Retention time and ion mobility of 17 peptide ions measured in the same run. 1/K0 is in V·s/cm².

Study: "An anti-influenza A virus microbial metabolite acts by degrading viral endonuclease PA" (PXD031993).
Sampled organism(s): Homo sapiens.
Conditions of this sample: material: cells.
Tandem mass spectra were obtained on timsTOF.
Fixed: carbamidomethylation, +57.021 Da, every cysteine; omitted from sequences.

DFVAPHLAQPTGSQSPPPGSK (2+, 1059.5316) RT 35.9 min; 1/K0 = 1.192
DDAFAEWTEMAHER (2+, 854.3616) RT 58.8 min; 1/K0 = 1.108
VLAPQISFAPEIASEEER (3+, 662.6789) RT 67.5 min; 1/K0 = 0.920
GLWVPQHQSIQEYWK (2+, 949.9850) RT 55.9 min; 1/K0 = 1.152
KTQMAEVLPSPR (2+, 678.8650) RT 26.6 min; 1/K0 = 1.009
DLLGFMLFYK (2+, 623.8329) RT 46.2 min; 1/K0 = 0.935
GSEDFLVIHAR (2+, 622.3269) RT 39.8 min; 1/K0 = 0.978
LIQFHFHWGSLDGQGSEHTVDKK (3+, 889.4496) RT 48.7 min; 1/K0 = 1.113
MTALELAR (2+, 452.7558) RT 35.0 min; 1/K0 = 0.833
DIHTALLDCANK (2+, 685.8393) RT 32.9 min; 1/K0 = 0.983
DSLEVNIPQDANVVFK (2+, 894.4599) RT 67.0 min; 1/K0 = 1.109
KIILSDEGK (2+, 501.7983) RT 12.6 min; 1/K0 = 0.867
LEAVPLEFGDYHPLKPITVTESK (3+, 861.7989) RT 64.3 min; 1/K0 = 1.024
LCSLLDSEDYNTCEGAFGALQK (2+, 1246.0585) RT 65.7 min; 1/K0 = 1.319
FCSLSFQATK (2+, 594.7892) RT 37.8 min; 1/K0 = 0.903
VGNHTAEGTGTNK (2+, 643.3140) RT 3.4 min; 1/K0 = 0.914
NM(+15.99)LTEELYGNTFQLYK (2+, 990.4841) RT 69.0 min; 1/K0 = 1.171